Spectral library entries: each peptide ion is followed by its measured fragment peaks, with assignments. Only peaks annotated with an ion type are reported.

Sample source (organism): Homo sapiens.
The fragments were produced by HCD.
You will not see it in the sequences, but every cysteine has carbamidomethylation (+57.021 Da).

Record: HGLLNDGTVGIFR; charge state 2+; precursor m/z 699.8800
195.088 100.0 b2
749.432 86.6 y7
290.162 65.2 b3-H2O
308.172 64.1 b3
978.502 59.1 y9
1091.586 57.2 y10
110.072 53.9 Imm-H
691.373 49.0 precursor-H2O++ iso1
1261.695 45.5 y12
650.326 43.3 b6
1204.671 41.3 y11
421.256 41.1 b4
690.875 38.7 precursor-H2O++
864.460 23.5 y8
492.294 23.4 y4
322.188 18.4 y2
535.300 14.6 b5
591.362 14.4 y5
393.261 10.7 a4
167.093 8.5 a2
305.162 7.3 y2-NH3
692.408 6.7 y6
633.304 6.5 b6-NH3
907.466 6.3 b9
1077.572 6.2 b11
171.113 6.0 int. GL
120.081 5.9 Imm-F
Match probability: 0.99

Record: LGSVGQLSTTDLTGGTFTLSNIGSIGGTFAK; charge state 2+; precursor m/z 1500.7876
580.309 100.0 y6
837.447 99.9 y9
542.296 62.1 b6
1151.604 49.7 y12
693.395 33.3 y7
780.428 27.4 y8
523.289 26.8 y5
950.535 26.8 y10
186.088 26.4 int. GQ
1064.571 25.9 y11
524.286 24.6 b6-H2O
365.219 22.7 y3
240.134 20.8 b3-H2O
1365.740 20.0 y14
1727.885 19.9 y18
285.155 19.5 int. VGQ
258.145 19.0 b3
120.081 18.9 Imm-F
218.150 17.5 y2
339.200 16.1 b4-H2O
637.368 15.4 b7-H2O
525.273 15.0 b6-NH3
129.102 14.0 y1-H2O
655.384 13.8 b7
1264.686 13.7 y13
466.268 13.3 y4
819.433 13.2 y9-H2O
1059.518 10.6 b11
171.113 10.6 b2
372.188 10.0 int. SVGQ
1512.790 9.4 y15
228.134 9.1 int. NI
363.166 9.1 int. GGTF
242.148 8.7 int. QL
Match probability: 0.99